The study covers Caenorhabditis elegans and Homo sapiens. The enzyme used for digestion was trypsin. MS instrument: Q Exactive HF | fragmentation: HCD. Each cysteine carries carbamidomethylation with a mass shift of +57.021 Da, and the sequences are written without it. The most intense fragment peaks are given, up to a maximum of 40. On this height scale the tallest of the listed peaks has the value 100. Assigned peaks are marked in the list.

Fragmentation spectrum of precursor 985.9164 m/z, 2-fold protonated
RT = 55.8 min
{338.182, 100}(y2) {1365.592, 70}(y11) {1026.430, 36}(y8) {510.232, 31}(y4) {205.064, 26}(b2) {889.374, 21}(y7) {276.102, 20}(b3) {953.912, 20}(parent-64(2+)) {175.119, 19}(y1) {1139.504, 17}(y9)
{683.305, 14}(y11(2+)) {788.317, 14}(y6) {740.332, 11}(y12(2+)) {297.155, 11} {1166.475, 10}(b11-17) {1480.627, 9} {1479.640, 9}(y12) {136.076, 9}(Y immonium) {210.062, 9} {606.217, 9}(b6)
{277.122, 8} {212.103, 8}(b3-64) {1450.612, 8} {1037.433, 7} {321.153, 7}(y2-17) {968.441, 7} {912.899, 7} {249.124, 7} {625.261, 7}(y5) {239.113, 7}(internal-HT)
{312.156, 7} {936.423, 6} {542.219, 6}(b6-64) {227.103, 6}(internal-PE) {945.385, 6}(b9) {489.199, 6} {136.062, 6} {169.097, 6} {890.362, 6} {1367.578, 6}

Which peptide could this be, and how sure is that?
M(ox)GASENPELHTYDGDYR
Probability correct: 99%

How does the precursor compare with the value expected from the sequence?
The deviation from the calculated m/z of 985.9129 is +3.6 ppm.